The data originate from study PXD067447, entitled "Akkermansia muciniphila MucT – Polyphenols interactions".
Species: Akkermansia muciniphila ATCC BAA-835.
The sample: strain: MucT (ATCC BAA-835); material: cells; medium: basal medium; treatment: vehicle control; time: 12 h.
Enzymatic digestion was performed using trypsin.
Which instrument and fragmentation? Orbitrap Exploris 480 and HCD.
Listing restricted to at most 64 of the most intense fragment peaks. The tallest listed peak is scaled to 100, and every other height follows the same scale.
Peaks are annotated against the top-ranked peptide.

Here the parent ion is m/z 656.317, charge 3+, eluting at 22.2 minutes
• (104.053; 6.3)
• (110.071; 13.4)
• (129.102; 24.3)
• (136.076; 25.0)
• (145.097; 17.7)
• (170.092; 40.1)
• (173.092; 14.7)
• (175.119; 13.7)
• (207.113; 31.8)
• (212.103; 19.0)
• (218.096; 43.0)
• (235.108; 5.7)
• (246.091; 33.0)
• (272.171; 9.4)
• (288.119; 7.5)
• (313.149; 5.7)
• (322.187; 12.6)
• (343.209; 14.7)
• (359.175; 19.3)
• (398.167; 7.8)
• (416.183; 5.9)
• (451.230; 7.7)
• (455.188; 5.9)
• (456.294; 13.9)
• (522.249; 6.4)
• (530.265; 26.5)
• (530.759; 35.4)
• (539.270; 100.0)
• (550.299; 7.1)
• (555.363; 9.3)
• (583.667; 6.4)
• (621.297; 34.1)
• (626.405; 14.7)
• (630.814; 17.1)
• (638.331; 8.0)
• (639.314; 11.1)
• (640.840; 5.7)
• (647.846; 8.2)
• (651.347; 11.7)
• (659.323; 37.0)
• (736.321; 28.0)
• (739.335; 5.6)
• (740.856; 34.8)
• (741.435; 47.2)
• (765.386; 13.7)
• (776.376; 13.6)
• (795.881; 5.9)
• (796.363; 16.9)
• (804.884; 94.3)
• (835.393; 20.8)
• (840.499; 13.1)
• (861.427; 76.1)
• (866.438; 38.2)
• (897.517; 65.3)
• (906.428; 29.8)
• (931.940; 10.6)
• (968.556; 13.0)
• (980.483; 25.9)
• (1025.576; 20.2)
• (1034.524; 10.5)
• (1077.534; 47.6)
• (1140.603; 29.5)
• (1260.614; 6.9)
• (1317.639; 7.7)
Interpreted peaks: {"y_16 2+": 804.88, "y_17 2+": 861.43, "a_2": 218.10, "y_13 2+": 659.32, "y_14 2+": 740.86, "y_6": 621.30, "b_2": 246.09, "int(AY-CO)": 207.11, "y_9": 906.43, "y_7": 736.32, "imm Y": 136.08, "y_8": 835.39, "b_3": 359.18, "y_12 2+": 630.81, "y_1": 175.12, "y_15 2+": 776.38, "y_10": 1034.52, "y_13": 1317.64, "y_12": 1260.61, "b_10-H2O 2+": 522.25, "imm M": 104.05, "y_16-H2O 2+": 795.88, "int(AY)": 235.11}
Assignment: NMLGAYGPEKAVDGNTSSR
Match probability: 99%
Modifications: none; Matched intensity: 43%; Protein match: Serine/threonine protein kinase (Amuc_0196, B2UM91); Location: 401-419; Species: Akkermansia muciniphila; Observed mass: 1965.929 Da; Order not shown by the fragments: N1-M2, P8-E9, G14-S18
Likely co-fragmented peptide: TADGAGVDAVIAPR/2 at m/z 656.85, with b_2 173.09, y_2 272.17, b_3 288.12, y_3 343.21, y_4 456.29, y_5 555.36, y_8 840.50, y_9 897.52, y_10 968.56, y_11 1025.58, y_12 1140.60